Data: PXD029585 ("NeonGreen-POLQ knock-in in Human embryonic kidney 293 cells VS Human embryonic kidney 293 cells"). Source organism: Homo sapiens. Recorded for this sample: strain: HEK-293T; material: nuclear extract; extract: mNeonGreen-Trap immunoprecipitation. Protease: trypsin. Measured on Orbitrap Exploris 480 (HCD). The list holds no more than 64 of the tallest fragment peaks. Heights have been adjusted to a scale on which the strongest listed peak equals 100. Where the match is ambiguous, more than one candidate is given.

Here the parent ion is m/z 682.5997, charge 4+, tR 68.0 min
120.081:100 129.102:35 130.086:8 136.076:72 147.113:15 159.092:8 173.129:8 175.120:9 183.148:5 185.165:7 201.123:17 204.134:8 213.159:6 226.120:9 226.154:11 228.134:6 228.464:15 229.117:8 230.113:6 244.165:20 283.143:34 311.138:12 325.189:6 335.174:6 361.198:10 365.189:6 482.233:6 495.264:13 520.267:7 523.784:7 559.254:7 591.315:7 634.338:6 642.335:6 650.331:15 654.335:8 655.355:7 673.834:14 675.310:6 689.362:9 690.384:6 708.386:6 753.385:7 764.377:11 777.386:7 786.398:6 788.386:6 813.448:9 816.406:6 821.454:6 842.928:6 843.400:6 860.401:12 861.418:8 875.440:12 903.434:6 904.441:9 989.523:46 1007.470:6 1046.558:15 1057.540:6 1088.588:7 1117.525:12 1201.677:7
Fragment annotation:
m/z 120.08: immonium F
m/z 129.10: y1-H2O
m/z 130.09: y1-NH3
m/z 136.08: immonium Y
m/z 147.11: y1
m/z 185.17: VL-CO internal
m/z 204.13: y2
m/z 213.16: VL internal
m/z 226.15: PK internal
m/z 228.13: QV internal
m/z 283.14: a2
m/z 311.14: b2
m/z 335.17: y3
m/z 495.26: y9 2+
m/z 650.33: y6
m/z 655.36: PKNPAF internal
m/z 764.38: y7
m/z 860.40: b7
m/z 861.42: b14-NH3 2+
m/z 875.44: y8-NH3
m/z 989.52: y9
m/z 1007.47: b8
m/z 1088.59: y10
m/z 1201.68: y11
Candidate: FYVAHNQFYEQVLVPKNPAFMGK
Certainty: high
Molecular formula: C130H187N31O32S
Error: +0.7 ppm
Share of listed intensity explained: 59%
Bonds covered: 11 of 22
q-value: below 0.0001
Taxon: Homo sapiens